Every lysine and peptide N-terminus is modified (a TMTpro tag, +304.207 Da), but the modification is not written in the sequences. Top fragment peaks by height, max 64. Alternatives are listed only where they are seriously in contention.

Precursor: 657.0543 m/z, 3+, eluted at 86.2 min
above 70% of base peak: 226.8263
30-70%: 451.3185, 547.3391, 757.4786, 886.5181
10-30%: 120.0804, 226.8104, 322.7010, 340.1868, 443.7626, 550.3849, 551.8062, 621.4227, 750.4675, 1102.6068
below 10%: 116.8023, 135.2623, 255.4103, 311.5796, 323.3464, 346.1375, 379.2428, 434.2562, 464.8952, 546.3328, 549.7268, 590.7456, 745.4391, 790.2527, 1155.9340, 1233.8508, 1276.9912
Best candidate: ELPLEFSVEAVK - 0.99
Chemical formula: C79[13C]14H151N15[15N]4O26 | Precursor error: -0.9 ppm | Intensity explained: 52% | Cleavages seen: 8 of 11 | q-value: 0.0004 | Organism: Bdellovibrio bacteriovorus | Order not shown by the fragments: P3-L4, F6-V8
Ion assignments: 451.32 -> y1 | 547.34 -> b2 | 886.52 -> b5 | 757.48 -> b4 | 550.38 -> y2 | 621.42 -> y3 | 1102.61 -> b7-18 | 120.08 -> F immonium | 750.47 -> y4 | 340.19 -> internal PLE | 434.26 -> b1

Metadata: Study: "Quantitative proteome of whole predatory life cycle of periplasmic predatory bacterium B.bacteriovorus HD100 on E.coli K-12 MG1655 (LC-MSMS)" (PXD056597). Sample source (organism): Bdellovibrio bacteriovorus HD100. Sample details: strain: HD100 and K-12 MG1655; material: cell pellet; genotype: wild type; medium: Ca/HEPES buffer. The sample was digested using trypsin. The experiment used Orbitrap Fusion Lumos as its mass spectrometer.